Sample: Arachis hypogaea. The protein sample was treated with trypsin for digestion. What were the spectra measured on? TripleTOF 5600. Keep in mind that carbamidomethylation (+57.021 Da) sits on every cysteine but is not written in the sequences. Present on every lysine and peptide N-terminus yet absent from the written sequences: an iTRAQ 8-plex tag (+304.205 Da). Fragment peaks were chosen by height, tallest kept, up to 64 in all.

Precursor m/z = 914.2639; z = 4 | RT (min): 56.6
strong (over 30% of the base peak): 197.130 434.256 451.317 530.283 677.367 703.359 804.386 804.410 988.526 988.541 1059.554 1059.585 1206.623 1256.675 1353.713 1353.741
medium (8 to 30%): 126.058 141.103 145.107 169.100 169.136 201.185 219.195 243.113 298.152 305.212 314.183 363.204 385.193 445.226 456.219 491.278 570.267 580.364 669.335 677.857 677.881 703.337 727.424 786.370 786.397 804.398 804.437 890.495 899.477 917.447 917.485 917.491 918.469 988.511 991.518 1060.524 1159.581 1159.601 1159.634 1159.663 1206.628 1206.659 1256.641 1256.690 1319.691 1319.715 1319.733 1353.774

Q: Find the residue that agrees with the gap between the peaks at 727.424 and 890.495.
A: Observed difference: 163.071. Matching residue: tyrosine (Y). Residue mass: 163.063.

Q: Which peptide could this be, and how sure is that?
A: EGPDTIAAFIAEPVMGAGGVIPPPATYFEK (confident)

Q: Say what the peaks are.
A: 1059.554 (b8); 988.526 (b7); 434.256 (b1); 804.410 (b5); 451.317 (y1); 703.359 (b4); 677.367 (y9++); 1353.741 (y9); 899.477 (b6-H2O); 491.278 (b2); 917.485 (b6); 1256.690 (y8); 727.424 (y3); 1206.628 (b9); 786.397 (b5-H2O); 1159.634 (y7); 580.364 (y2); 363.204 (int(PPPA)); 890.495 (y4); 1159.601 (y20-NH3++); 305.212 (intact tag); 1319.715 (b10); 385.193 (int(PVMG))

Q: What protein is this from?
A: Uncharacterized protein (Ahy_B03g067675, A0A445A7Q0), residues 337 to 366 (shared; other genes: 1).

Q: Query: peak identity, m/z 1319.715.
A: m/z 1319.715 is due to b10, that is, the first 10 residues (EGPDTIAAFI), charge 1+.